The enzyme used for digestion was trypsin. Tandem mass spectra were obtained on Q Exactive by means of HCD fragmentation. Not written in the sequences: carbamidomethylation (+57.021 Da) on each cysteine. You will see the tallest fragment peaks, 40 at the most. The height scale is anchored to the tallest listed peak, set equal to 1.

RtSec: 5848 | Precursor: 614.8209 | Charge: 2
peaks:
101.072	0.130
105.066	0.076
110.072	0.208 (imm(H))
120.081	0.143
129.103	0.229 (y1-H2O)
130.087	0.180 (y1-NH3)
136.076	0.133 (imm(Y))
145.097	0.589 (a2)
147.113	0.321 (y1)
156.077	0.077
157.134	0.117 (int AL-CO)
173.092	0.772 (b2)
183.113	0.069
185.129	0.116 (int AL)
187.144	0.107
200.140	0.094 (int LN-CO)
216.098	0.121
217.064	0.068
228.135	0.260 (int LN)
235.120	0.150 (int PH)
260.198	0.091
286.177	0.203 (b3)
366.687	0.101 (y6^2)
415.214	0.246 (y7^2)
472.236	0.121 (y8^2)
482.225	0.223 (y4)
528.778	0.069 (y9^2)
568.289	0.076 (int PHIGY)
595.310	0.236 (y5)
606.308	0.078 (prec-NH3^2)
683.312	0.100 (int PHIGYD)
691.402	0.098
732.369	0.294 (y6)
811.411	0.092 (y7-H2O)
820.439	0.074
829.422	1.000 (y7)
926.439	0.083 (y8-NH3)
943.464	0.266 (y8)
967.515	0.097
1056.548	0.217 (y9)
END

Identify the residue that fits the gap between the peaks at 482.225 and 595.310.
The spacing of 113.085 matches leucine or isoleucine (L/I), whose residue mass is 113.084.

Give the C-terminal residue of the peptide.
Lysine, i.e. K.

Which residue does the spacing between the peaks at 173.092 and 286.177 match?
Taking the difference yields 113.085, in agreement with leucine or isoleucine (L/I), residue mass 113.084.

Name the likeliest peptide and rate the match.
TALNPHIGYDK
Conf.: very high
Other contenders: none found

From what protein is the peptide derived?
Fumarate hydratase, mitochondrial (fh, Q7SX99, Danio rerio), residues 456 to 466; number of other genes with the same peptide: 14.

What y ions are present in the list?
y1, y4, y5, y6, y7, y8 and y9.

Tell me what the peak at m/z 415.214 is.
That's y7^2 at m/z 415.214, in other words the last 7 residues (PHIGYDK), charge 2+.